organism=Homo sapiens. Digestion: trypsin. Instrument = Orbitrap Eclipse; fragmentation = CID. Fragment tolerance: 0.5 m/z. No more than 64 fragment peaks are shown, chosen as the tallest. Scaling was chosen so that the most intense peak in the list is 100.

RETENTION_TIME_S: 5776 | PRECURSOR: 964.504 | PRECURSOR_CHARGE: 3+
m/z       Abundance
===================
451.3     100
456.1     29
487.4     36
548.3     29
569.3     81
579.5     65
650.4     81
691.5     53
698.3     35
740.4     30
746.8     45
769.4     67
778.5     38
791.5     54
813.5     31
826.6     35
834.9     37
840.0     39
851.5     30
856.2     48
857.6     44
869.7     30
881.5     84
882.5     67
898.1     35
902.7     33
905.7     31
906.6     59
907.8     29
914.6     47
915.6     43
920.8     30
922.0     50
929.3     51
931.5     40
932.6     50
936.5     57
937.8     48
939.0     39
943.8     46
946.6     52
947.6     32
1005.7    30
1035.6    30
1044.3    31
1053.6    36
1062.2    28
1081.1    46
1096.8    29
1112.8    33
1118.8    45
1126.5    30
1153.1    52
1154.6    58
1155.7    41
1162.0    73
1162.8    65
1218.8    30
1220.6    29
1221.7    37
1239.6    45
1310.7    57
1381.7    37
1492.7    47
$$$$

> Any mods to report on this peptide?
Reportable modification: yes; a TMTpro tag on the N-terminus, trioxidation on C1, oxidation on M15 and a TMTpro tag on K20.

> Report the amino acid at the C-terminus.
That is lysine (K).

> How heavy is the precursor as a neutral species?
2890.490 Da, which is the difference m/z − 1.00728 multiplied by 3.

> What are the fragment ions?
451.3: y(1) +K[TMTpro] | 579.5: y(2) +Q | 650.4: y(3) +A | 778.5: y(4) +Q | 906.6: y(5) +Q | 1053.6: y(6) +M[Oxidation] | 1154.6: y(7) +T | 1381.7: y(9) +QV | 791.5: y(11)(2+) +SL | 1005.7: y(15)(2+) | 1062.2: y(16)(2+) +L | 1162.0: y(18)(2+) +EA | 1218.8: y(19)(2+) +I | 456.1: b(1) +[TMTpro]-C[Trioxidation] | 569.3: b(2) +I | 769.4: b(4) +EA | 1126.5: b(7) +LDE | 1239.6: b(8) +L | 1310.7: b(9) +A | 869.7: b(13)(2+) | 1035.6: y(6)-H2O | 907.8: y(5) isotope | 1155.7: y(7) isotope

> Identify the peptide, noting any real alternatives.
[TMTpro]-C[Trioxidation]IEALDELASLQVTM[Oxidation]QQAQK[TMTpro] (confidence 90%)

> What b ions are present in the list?
b1, b2, b4, b7, b8, b9 and b13.

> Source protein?
PC4 and SFRS1-interacting protein (PSIP1, O75475), residues 373 to 392.

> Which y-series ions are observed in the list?
y1, y2, y3, y4, y5, y6, y7, y9, y11, y15, y16, y18 and y19.

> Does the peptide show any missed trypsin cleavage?
Zero.